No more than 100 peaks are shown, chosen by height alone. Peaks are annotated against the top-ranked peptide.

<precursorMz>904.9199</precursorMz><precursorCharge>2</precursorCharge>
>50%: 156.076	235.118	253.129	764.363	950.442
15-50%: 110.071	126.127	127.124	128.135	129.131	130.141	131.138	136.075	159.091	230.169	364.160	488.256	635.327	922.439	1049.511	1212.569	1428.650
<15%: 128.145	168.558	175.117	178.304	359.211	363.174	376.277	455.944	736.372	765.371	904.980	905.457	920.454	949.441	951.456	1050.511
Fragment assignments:
* 156.076 = y1 +H
* 253.129 = y2 +P
* 359.211 = b1 +[TMT6plex]-E
* 488.256 = b2 +E
* 635.327 = b3 +F
* 764.363 = b4 +E
* 950.442 = b5 +W
* 1049.511 = b6 +V
* 1212.569 = b7 +Y
* 1428.650 = b9 +TD
* 235.118 = y2-H2O
* 363.174 = y3-H2O
* 364.160 = y3-NH3
* 736.372 = a4
* 110.071 = imm(H)
* 136.075 = imm(Y)
* 159.091 = imm(W)
* 230.169 = whole tag
* 126.127 = tag reporter
* 127.124 = tag reporter
* 128.135 = tag reporter
* 129.131 = tag reporter
* 130.141 = tag reporter
* 131.138 = tag reporter
* 765.371 = b4 isotope
* 1050.511 = b6 isotope
Sequence: [TMT6plex]-EEFEWVYTDQPH (firm)
Precursor mass error: -0.2 ppm
Share of listed intensity explained: 86%
Bond coverage: 10 of 11
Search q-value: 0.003
Specificity: one end was not made by the enzyme
Stretches of unproven order: T8-D9

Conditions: Species in the dataset: Homo sapiens and Mus musculus. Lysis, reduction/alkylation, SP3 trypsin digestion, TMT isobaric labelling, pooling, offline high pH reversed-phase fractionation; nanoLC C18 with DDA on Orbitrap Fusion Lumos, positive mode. The sample: method: TMT isobaric labelling, high pH reversed-phase fractionation, nanoLC-MS/MS DDA; fraction: fraction 7. Proteins were subjected to digestion with trypsin. Ions fragmented via HCD.